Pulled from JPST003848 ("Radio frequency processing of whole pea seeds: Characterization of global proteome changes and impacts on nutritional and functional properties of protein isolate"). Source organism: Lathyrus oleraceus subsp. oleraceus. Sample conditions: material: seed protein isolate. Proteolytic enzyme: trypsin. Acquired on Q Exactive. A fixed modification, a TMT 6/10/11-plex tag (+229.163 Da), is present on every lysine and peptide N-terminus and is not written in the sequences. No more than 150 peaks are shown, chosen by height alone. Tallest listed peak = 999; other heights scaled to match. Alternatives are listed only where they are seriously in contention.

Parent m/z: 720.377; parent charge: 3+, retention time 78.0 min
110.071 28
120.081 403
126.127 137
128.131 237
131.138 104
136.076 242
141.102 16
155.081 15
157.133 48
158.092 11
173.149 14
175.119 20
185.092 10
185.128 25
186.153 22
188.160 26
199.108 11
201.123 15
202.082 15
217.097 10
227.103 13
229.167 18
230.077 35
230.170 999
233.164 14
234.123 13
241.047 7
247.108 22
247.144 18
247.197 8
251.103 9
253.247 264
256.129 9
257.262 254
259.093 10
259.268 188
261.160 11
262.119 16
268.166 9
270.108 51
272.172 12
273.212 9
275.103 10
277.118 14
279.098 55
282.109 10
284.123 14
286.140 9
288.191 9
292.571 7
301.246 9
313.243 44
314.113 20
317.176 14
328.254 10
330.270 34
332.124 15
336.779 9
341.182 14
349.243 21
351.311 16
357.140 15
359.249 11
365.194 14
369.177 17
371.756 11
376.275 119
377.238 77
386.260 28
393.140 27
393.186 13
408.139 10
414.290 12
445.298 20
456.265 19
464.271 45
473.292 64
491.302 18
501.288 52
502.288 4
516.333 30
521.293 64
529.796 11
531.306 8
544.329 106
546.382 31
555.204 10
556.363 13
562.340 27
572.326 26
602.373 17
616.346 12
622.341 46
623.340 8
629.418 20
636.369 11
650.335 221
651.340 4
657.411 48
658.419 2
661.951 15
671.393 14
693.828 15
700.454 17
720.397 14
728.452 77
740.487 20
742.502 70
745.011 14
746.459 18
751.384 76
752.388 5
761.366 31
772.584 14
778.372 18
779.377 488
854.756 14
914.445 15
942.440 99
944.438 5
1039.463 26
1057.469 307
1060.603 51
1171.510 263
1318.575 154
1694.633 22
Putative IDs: no peptide assigned